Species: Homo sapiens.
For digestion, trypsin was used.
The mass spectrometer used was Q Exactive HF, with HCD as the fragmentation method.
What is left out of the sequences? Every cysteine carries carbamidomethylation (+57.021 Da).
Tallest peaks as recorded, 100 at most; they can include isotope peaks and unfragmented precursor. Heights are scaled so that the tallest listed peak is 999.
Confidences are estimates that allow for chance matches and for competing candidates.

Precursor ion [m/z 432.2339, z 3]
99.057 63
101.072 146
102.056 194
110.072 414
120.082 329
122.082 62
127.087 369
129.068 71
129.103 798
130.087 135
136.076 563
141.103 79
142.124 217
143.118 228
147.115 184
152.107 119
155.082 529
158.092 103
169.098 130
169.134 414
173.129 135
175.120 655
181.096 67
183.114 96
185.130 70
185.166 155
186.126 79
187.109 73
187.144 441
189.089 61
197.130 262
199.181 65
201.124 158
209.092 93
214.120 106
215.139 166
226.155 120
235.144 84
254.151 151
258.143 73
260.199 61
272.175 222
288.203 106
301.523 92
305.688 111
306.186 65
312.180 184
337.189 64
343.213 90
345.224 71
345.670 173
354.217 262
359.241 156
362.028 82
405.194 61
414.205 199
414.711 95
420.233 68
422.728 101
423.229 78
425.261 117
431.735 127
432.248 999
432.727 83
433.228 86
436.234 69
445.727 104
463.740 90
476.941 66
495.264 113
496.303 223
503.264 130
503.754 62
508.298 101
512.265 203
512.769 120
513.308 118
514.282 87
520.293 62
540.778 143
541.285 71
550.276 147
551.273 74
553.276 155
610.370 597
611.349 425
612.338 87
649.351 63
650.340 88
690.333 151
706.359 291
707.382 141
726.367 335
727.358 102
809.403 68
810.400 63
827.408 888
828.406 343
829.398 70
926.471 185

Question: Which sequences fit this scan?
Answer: {"LTGPVTDDALHR": "99%"}

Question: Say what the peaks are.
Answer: imm. H 110.07, y(1)-NH3 158.09, y(1) 175.12, a(2) 187.14, b(2)-H2O 197.13, b(2) 215.14, b(3)-H2O 254.15, y(2) 312.18, y(7)-H2O^2 405.19, y(7)^2 414.21, y(7)^2+i 414.71, y(3) 425.26, y(8)^2 463.74, y(4) 496.30, y(9)-H2O^2 503.26, y(9)-NH3^2 503.75, y(9)^2 512.27, y(9)^2+i 512.77, y(10)^2 540.78, y(6) 726.37, y(7)-H2O 809.40, y(7)-H2O+i 810.40, y(7) 827.41, y(7)+i 828.41, y(8) 926.47

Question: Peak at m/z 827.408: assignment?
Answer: Assignment for m/z 827.408: y(7), i.e. the last 7 residues (TDDALHR), charge 1+.

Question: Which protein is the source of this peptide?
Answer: Ras-interacting protein 1 (RASIP1, Q5U651), residues 921 to 932.

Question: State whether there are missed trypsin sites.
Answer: No missed sites.